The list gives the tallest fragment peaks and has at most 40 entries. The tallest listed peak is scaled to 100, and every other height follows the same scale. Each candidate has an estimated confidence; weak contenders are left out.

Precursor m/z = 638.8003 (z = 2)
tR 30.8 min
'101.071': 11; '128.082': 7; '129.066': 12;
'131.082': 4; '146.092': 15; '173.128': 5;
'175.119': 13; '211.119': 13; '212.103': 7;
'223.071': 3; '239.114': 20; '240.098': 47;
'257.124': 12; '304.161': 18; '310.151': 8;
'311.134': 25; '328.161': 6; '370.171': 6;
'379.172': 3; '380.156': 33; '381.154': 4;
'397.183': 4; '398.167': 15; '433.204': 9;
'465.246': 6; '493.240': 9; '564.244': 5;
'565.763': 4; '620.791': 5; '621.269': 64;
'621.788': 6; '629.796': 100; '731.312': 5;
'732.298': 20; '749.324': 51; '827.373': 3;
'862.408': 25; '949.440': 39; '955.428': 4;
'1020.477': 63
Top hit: QQASIQGMEER 0.99
PTMs: none
Chemical formula: C50H85N17O20S
Precursor error: -1.3 ppm
Intensity explained: 81%
Cleavages seen: 9 of 10
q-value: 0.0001
Observed mass: 1275.586 Da
Stretches of unproven order: none
Fragment annotation: {"y1+": 175.119, "y2+": 304.161, "y3+": 433.204, "y4+": 564.244, "y5+": 621.269, "y5++": 311.134, "y6+": 749.324, "y7+": 862.408, "y8+": 949.440, "y9+": 1020.477, "b2+": 257.124, "b3+": 328.161, "y6-H2O+": 731.312, "y6-NH3+": 732.298, "y10-H2O++": 565.763, "b2-H2O+": 239.114, "b2-NH3+": 240.098, "b3-H2O+": 310.151, "b4-H2O+": 397.183, "b4-NH3+": 398.167, "b8-NH3+": 827.373, "b9-H2O+": 955.428, "a1+": 101.071, "precursor-H2O++": 629.796}

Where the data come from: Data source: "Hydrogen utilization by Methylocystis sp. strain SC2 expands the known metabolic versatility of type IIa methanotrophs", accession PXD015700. The sample is from Methylocystis hydrogenophila. Sample conditions: strain: SC2; material: cells. The digesting enzyme was trypsin. Acquisition instrument: Q Exactive.